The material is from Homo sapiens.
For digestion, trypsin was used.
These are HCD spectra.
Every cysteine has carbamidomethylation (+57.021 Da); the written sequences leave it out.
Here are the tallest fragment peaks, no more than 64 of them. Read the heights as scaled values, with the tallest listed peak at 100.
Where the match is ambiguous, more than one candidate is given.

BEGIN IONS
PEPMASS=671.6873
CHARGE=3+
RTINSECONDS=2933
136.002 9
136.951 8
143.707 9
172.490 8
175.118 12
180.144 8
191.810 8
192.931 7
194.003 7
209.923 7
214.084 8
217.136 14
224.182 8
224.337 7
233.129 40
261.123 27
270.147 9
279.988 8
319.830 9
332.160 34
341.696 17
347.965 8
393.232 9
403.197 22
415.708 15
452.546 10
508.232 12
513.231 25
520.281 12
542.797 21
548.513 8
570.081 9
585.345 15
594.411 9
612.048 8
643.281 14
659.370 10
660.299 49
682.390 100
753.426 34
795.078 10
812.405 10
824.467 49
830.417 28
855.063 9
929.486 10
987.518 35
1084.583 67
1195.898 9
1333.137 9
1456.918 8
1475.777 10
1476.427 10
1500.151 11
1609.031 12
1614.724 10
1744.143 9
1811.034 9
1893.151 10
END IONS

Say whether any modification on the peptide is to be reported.
Yes, the following: acetylation on the N-terminus.

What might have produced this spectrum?
[Acetyl]-QVDQFLGVPYAAPPLAER (0.99)

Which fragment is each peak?
175.118 = y1, 585.345 = y5, 682.390 = y6, 341.696 = y6^2+, 753.426 = y7, 824.467 = y8, 987.518 = y9, 1084.583 = y10, 542.797 = y10^2+, 270.147 = b2, 513.231 = b4, 660.299 = b5, 830.417 = b7, 929.486 = b8, 643.281 = b5-NH3, 812.405 = b7-H2O, 233.129 = int. PY-CO, 261.123 = int. PY, 332.160 = int. PYA, 403.197 = int. PYAA

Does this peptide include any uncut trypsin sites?
Zero missed sites.

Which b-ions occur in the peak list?
b2, b4, b5, b7 and b8.

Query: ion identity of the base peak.
The peak at m/z 682.390 comes from y6, that is, the last 6 residues (PPLAER), charge 1+.